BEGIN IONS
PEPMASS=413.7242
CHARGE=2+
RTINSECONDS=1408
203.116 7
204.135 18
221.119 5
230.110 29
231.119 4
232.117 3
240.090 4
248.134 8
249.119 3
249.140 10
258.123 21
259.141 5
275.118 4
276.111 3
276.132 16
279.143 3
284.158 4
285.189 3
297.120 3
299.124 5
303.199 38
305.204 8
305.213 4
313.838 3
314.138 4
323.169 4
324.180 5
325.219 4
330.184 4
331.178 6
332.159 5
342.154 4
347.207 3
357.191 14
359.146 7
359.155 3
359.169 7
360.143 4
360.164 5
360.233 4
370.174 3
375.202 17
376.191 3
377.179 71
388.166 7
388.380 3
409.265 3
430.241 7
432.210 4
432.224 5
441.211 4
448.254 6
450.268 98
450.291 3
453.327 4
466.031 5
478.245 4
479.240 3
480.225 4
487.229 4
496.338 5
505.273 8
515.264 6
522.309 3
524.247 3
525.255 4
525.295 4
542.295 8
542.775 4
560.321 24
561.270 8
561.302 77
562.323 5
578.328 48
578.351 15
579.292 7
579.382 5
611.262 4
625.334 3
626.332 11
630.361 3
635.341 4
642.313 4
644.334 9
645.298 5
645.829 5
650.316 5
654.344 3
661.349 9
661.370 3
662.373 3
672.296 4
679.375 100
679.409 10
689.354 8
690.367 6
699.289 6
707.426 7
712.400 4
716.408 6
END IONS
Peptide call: FTQFVGK (strong, 95%)
PTMs: none; Calculated monoisotopic mass: 825.4385 Da; Mass error: -5.6 ppm; Share of listed intensity explained: 54%; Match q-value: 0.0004; Taxon: Caulobacter vibrioides; Observed mass: 825.434 Da; Specificity: one end was not made by the enzyme; Order not fixed by the main ion series: G6-K7
Matched peaks: y(2) (204.135); y(3) (303.199); y(4) (450.268); y(5) (578.328); y(6) (679.375); b(2) (249.119); b(3) (377.179); b(4) (524.247); y(3)-H2O (285.189); y(5)-NH3 (561.302); y(6)-H2O (661.370); y(6)-H2O^2 (331.178); b(3)-H2O (359.169); internal TQ (230.110); internal QF (276.132); internal QFV (375.202); internal QFVG (432.224)

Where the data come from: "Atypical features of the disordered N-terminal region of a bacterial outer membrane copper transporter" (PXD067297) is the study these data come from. organism=Caulobacter vibrioides NA1000. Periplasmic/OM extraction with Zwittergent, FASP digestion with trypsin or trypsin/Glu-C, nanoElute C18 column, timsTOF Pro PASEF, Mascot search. Experimental condition: strain: NA1000; medium: PYE. Cleaved with trypsin. What were the spectra measured on? timsTOF Pro.